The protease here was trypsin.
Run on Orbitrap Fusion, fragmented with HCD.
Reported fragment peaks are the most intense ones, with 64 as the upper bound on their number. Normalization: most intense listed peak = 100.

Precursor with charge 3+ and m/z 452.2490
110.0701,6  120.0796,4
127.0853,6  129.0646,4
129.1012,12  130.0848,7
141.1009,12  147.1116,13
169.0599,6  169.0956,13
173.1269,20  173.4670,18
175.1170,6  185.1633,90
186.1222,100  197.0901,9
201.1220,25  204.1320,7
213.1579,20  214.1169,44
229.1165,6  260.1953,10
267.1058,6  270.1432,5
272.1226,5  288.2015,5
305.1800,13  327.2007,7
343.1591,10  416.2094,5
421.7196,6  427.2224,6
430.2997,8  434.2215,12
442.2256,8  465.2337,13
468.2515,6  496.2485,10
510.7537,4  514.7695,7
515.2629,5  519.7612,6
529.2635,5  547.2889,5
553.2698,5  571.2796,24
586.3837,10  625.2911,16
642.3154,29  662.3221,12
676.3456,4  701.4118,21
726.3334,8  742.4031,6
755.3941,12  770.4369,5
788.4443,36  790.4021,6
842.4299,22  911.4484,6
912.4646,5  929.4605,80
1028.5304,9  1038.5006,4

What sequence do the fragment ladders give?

A precursor at m/z 452.2490 with charge 3+ means a neutral mass of 1353.725 Da.

The y series goes from the C-terminus, and its starting value is water plus a proton (19.018):
y1 147.1116: +128.0938 = K
y2 204.1320: +57.0204 = G
y3 305.1800: +101.0480 = T
y4 434.2215: +129.0415 = E
y5 571.2796: +137.0581 = H
y6 642.3154: +71.0358 = A
y7 755.3941: +113.0787 = L/I
y8 842.4299: +87.0358 = S
y9 929.4605: +87.0306 = S
y10 1028.5304: +99.0699 = V
What remains between the final y ion and the whole peptide (MH+)? 326.20 = a gap, not read here

Series: b; read from: N-terminus; start: a proton (1.007):
b2 213.1579: +212.1506 = a gap consistent with L/I + V
b3 327.2007: +114.0428 = N

That gives {212.1506}NVSSLAHETGK; these steps do not settle the rest. Mass does not tell L from I, so L stands for either.

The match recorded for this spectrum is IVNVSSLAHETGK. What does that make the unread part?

212.1506: IV, 212.152 by calculation
The peptide's calculated mass is 1353.725 Da.

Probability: 99%
Peak labels: 110.0701 = imm. H | 129.1012 = y1-H2O | 130.0848 = y1-NH3 | 147.1116 = y1 | 173.1269 = internal SL-CO | 185.1633 = a2 | 186.1222 = y2-H2O | 201.1220 = internal SL | 204.1320 = y2 | 213.1579 = b2 | 214.1169 = internal VN | 267.1058 = internal HE | 305.1800 = y3 | 327.2007 = b3 | 416.2094 = y4-H2O | 421.7196 = y8(2+) | 434.2215 = y4 | 465.2337 = y9(2+) | 514.7695 = y10(2+) | 553.2698 = y5-H2O | 571.2796 = y5 | 625.2911 = y6-NH3 | 642.3154 = y6 | 755.3941 = y7 | 842.4299 = y8 | 911.4484 = y9-H2O | 929.4605 = y9 | 1028.5304 = y10